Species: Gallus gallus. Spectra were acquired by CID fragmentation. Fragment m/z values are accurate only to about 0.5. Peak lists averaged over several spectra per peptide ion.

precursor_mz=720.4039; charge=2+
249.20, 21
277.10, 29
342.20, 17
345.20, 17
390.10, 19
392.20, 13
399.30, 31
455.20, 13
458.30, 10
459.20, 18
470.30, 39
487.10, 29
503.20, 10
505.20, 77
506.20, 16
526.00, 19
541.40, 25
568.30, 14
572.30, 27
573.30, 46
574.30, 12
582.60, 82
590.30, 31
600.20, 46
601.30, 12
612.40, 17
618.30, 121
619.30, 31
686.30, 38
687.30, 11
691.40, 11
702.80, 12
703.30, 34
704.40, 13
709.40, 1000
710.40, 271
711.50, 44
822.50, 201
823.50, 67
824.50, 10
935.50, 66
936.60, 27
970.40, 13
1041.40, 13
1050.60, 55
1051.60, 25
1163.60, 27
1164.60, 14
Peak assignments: 399.30 -> y3 +SHR; 470.30 -> y4 +A; 541.40 -> y5 +A; 709.40 -> y7 +PA; 822.50 -> y8 +L; 935.50 -> y9 +L; 1050.60 -> y10 +D; 1163.60 -> y11 +L; 582.60 -> y11++; 277.10 -> b2 +YL; 505.20 -> b4 +LD; 618.30 -> b5 +L; 573.30 -> y11-H2O++; 487.10 -> b4-H2O; 600.20 -> b5-H2O; 249.20 -> a2; 590.30 -> a5; 506.20 -> b4 M+1; 601.30 -> b5-H2O M+1; 619.30 -> b5 M+1; 710.40 -> y7 M+1; 823.50 -> y8 M+1; 936.60 -> y9 M+1; 1051.60 -> y10 M+1; 1164.60 -> y11 M+1
Shortlist:
1. YLLDLLPAAASHR, almost certain, 99%
Molecular formula: C66H106N18O18; Organism: Gallus gallus; Order taken from the database: Y1-L2, P7-A8, S11-R13